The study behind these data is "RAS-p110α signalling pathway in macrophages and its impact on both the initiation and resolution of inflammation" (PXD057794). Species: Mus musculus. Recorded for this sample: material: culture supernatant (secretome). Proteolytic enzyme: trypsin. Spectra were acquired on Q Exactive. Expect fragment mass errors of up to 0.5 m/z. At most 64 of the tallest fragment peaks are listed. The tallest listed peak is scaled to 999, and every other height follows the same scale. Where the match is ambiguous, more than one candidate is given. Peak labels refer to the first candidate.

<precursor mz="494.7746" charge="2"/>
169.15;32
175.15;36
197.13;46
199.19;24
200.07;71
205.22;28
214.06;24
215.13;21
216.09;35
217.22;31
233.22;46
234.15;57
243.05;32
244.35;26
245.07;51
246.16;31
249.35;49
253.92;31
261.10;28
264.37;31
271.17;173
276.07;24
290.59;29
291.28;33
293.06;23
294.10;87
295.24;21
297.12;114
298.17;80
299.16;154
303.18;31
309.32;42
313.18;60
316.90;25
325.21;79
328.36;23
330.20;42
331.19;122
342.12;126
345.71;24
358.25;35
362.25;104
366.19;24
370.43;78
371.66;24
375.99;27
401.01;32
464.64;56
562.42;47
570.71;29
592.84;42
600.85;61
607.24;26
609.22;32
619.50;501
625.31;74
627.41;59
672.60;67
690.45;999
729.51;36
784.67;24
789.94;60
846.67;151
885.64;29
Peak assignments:
690.45 y7
619.50 y6
271.17 a4
299.16 b4
846.67 y9
362.25 y3
370.43 b5
200.07 b3
627.41 b8
562.42 y5
261.10 y2
Rank 1: AAGVAGSLTNK
P(correct): 99%
Lower-ranked matches: none
Calculated monoisotopic mass: 987.5349 Da | Bond coverage: 7 of 10 | Protein: Lipoprotein lipase (Lpl, P11152) | Position in protein: 164-174 | Species: Mus musculus | Measured neutral mass: 987.535 Da | Termini: one end was not made by the enzyme | Stretches of unproven order: S7-L8, N10-K11